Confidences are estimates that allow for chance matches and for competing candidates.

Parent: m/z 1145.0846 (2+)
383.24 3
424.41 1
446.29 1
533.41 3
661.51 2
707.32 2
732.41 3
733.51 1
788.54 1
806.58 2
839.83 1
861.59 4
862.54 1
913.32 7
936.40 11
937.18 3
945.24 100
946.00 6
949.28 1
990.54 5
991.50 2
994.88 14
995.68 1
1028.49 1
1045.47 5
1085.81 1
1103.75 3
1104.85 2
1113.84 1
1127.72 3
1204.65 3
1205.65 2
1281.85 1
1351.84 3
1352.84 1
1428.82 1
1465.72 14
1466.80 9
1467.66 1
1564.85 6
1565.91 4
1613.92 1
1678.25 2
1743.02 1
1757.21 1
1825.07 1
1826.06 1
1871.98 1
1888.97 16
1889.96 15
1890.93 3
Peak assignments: y5 at 533.41; y6 at 661.51; y7 at 732.41; y8 at 861.59; y9 at 990.54; y10 at 1103.75; y11 at 1204.65; y12 at 1351.84; y13 at 1465.72; y14 at 1564.85; y17 at 1888.97; y17(2+) at 945.24; y18(2+) at 994.88; b13 at 1428.82; b4-H2O at 383.24; b8-H2O at 806.58; y7 M+1 at 733.51; y8 M+1 at 862.54; y9 M+1 at 991.50; y10 M+1 at 1104.85; y11 M+1 at 1205.65; y12 M+1 at 1352.84; y13 M+1 at 1466.80; y14 M+1 at 1565.91; y17 M+1 at 1889.96
Top candidate: SLTVPNLVNM(+15.99)TLEEAQSAVEK
Probability: 99%
Mods: oxidation on M10
Formula: C97H165N25O36S
Theoretical neutral mass: 2288.1570 Da
Share of listed intensity explained: 78%
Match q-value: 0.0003
Residues the ladder does not order: S1-T3, P5-L7, S17-K21

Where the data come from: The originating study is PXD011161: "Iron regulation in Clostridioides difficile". Sample from Clostridioides difficile 050-P50-2011. Sample details: material: cells (cytoplasmic proteome); genotype: wild type; treatment: high iron; dose: 15 µM iron; time: exponential growth phase; medium: Clostridium difficile minimal medium (CDMM). Protein cleavage by trypsin. Acquisition details: instrument LTQ Orbitrap Elite, fragmentation CID. Fragment tolerance: 0.5 m/z.